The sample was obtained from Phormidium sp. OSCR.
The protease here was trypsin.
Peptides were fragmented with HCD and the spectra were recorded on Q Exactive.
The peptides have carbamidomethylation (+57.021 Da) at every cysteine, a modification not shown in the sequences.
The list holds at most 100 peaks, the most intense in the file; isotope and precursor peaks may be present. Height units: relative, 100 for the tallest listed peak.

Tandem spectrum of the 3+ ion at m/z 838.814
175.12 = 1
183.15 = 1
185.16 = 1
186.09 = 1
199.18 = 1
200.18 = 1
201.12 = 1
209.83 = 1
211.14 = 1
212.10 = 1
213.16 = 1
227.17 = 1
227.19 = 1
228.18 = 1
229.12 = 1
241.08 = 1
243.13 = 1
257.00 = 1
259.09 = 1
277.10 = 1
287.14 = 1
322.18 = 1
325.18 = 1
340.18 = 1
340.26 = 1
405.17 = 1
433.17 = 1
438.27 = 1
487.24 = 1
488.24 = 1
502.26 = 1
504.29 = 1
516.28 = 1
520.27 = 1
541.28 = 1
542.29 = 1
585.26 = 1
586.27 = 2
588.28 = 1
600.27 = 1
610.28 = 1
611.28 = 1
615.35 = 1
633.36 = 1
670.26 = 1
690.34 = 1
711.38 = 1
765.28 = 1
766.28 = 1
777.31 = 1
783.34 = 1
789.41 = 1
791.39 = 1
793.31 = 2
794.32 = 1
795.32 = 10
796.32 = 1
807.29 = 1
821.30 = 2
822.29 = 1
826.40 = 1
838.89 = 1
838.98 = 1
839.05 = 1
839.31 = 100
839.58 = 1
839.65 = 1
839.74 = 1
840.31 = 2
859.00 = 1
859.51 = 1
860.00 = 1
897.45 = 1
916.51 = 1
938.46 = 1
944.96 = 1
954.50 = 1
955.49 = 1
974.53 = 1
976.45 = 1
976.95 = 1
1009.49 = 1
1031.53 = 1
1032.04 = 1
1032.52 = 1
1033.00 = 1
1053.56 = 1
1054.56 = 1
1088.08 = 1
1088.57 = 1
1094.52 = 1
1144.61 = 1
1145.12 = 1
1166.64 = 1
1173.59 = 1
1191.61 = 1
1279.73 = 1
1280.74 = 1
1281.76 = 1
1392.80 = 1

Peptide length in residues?
The peptide has 21 residues.

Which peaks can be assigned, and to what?
m/z 175.12: y1 +R
m/z 322.18: y2 +F
m/z 711.38: y5 +FLE
m/z 826.40: y6 +D
m/z 954.50: y7 +K
m/z 1053.56: y8 +V
m/z 1166.64: y9 +L
m/z 1279.73: y10 +L
m/z 1392.80: y11 +I
m/z 859.00: y14 2+ +PNL
m/z 916.51: y15 2+ +D
m/z 1031.53: y17 2+ +DD
m/z 1088.08: y18 2+ +I
m/z 1144.61: y19 2+ +L
m/z 227.17: b2 +LL
m/z 340.26: b3 +L
m/z 199.18: a2
m/z 325.18: int PNL
m/z 438.27: int PNLI
m/z 200.18: a2 isotope
m/z 228.18: b2 isotope
m/z 859.51: y14 2+ isotope
m/z 860.00: y14 2+ 2nd isotope
m/z 1032.04: y17 2+ isotope
m/z 1054.56: y8 isotope
m/z 1145.12: y19 2+ isotope
m/z 1280.74: y10 isotope

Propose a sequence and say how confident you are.
LLLIDDDPNLILLVKDFLEFR (near certain, 99%)

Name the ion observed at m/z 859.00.
The ion y14 2+ gives the peak at m/z 859.00; it corresponds to the last 14 residues (PNLILLVKDFLEFR), charge 2+.

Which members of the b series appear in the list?
b2 and b3.